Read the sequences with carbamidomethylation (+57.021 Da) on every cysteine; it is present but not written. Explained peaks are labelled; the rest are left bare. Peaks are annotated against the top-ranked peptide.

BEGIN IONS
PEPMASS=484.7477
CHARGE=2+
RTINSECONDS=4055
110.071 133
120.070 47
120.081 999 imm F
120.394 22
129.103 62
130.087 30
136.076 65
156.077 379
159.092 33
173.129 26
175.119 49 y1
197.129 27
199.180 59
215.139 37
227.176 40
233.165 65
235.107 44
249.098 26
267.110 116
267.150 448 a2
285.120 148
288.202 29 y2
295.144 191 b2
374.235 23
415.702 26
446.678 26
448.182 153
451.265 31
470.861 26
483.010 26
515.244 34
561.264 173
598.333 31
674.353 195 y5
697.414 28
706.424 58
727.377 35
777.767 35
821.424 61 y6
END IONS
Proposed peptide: FFQEELR (0.90)
Modifications: none
Theoretical neutral mass: 967.4763 Da
Precursor mass error: +4.7 ppm
Cleavages seen: 4 of 6
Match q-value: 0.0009

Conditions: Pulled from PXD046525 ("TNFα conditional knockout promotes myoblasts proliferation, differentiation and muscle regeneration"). Source organism: Mus musculus. Protein cleavage by trypsin. Instrument used: Orbitrap Exploris 480. Fragmentation used: HCD.